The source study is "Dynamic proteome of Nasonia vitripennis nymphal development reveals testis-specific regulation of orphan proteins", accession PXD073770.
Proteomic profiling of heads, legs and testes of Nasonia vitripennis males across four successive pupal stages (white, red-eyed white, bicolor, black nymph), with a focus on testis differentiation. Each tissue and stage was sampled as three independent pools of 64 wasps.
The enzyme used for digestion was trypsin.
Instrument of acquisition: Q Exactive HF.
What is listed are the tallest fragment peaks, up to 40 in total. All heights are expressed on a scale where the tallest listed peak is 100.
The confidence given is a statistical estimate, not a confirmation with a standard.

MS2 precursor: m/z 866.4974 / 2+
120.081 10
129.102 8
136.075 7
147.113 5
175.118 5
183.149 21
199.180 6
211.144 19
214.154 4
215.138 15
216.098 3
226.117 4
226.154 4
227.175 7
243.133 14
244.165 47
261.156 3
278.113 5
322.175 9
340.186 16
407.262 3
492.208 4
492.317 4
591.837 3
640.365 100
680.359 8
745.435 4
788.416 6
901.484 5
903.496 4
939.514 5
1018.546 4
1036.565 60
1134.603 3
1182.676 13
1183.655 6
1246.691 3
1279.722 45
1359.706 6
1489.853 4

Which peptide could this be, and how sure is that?
EIPLPPALLGTLGTDPK [confident]

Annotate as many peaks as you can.
147.113: y1
244.165: y2
788.416: y8
1182.676: y12
591.837: y12++
1279.722: y13
640.365: y13++
1489.853: y15
745.435: y15++
243.133: b2
340.186: b3
129.102: y1-H2O
226.154: y2-H2O
322.175: b3-H2O
215.138: a2
183.149: IP-CO internal
199.180: LL-CO internal
211.144: IP internal
227.175: LL internal
492.317: PPALL internal

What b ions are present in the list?
b2 and b3.

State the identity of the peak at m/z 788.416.
For m/z 788.416, the assignment is y8: the last 8 residues (GTLGTDPK), charge 1+.